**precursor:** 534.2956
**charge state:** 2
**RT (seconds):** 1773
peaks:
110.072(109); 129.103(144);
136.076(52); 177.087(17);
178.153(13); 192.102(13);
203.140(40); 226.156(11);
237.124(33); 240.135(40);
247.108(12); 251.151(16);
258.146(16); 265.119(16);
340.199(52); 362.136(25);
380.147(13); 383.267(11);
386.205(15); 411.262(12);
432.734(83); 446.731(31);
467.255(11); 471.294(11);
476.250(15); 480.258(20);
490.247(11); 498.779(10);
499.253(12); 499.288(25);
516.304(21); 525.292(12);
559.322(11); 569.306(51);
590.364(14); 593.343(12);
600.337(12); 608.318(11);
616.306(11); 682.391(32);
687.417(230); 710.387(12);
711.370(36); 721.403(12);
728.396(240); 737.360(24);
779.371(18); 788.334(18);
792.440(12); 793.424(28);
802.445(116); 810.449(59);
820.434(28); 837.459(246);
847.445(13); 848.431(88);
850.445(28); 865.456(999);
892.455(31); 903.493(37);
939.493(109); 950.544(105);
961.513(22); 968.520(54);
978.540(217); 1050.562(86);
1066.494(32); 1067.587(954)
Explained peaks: 865.456 b7, 1067.587 prec, 837.459 a7, 728.396 b6, 978.540 b8, 110.072 Imm-H, 939.493 y8, 950.544 a8, 848.431 b7-NH3, 810.449 y7, 340.199 y3, 569.306 y5, 240.135 b2-H2O, 203.140 y2, 711.370 b6-NH3, 682.391 y6, 793.424 y7-NH3, 499.288 b4, 961.513 b8-NH3, 480.258 internal ITQH, 258.146 b2, 251.151 internal HI, 386.205 b3, 847.445 b7-H2O, 710.387 b6-H2O, 600.337 b5, 792.440 y7-H2O, 525.292 prec-H2O++, 471.294 a4
Candidates, best first:
- KEQITQHIA (almost certain, 99%)
PTMs: none
Molecular formula: C46H78N14O15
Calculated monoisotopic mass: 1066.5771 Da
Precursor error: -0.4 ppm
Share of listed intensity explained: 73%
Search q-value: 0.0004
Species: Homo sapiens
Neutral mass: 1066.577 Da

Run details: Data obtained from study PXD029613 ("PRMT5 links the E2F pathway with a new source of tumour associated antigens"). Sampled organism(s): Homo sapiens. Conditions of this sample: strain: HCT116; material: colon cancer cells. Take into account that no protease digestion was applied to these peptides. Instrument | Orbitrap Fusion Lumos.